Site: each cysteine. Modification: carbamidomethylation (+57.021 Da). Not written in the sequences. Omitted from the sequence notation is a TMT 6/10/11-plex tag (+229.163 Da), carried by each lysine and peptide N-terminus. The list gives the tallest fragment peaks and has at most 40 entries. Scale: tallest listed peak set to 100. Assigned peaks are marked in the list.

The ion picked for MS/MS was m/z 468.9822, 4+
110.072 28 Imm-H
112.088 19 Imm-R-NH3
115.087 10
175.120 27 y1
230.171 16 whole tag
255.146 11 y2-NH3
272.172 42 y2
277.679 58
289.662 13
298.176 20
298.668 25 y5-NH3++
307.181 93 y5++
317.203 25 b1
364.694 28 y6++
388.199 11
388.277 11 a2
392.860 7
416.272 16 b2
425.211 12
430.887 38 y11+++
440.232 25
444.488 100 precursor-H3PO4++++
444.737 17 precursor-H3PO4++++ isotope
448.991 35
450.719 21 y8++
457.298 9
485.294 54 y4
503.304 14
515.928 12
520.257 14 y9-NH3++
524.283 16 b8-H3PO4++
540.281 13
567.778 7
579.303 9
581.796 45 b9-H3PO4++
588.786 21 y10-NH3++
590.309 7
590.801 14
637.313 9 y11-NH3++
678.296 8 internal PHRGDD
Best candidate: SVS(+79.97)PHRGDDQGRPR
Certainty: 0.99
Alternative assignments: -
PTMs: phosphorylation on S3
Protein: Regulating synaptic membrane exocytosis protein 1 (Rims1, Q99NE5)
Location: 788-801
Neutral mass: 1871.900 Da
Order not fixed by the main ion series: P4-R6, G7-D8, G11-R12

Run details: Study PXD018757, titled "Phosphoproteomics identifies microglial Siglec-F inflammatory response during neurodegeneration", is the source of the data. The sample was obtained from Mus musculus. Recorded for this sample: method: TMT labelled, phosphopeptide enrichment, LC-MS/MS. Proteins were digested with trypsin. Note that fragmentation was by HCD.